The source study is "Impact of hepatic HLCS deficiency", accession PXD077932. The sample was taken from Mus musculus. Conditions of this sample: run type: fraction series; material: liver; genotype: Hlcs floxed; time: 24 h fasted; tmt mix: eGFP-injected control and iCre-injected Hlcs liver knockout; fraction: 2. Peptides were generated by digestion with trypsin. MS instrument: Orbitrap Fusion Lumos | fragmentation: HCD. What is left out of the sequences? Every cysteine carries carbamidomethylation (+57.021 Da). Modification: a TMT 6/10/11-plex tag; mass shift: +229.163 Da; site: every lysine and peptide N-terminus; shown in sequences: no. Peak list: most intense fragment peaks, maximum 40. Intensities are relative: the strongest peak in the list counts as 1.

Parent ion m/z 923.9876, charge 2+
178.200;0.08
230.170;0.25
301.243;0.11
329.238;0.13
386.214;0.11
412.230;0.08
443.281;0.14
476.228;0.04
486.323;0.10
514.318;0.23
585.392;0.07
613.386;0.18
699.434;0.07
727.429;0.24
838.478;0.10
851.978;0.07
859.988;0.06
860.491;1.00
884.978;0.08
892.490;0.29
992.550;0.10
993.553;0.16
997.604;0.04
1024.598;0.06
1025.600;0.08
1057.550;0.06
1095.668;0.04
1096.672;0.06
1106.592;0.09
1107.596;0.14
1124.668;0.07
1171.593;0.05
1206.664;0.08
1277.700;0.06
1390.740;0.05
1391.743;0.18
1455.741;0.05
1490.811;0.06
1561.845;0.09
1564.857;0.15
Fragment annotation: y4 at 476.228, b1 at 329.238, b2 at 443.281, b3 at 514.318, b4 at 613.386, b5 at 727.429, b8 at 1024.598, y4-CH4SO at 412.230, a1 at 301.243, a3 at 486.323, a4 at 585.392, a5 at 699.434, intact tag at 230.170
Top hit: VNAVNPTVVM[Oxidation]TPM[Oxidation]GR
Estimated confidence: 0.99
Matched intensity: 33%
Source protein: L-xylulose reductase (Dcxr, Q91X52)
Protein positions: 174-188
Organism: Mus musculus
Precursor neutral mass: 1845.961 Da
Stretches of unproven order: P6-V8, V9-T11, P12-R15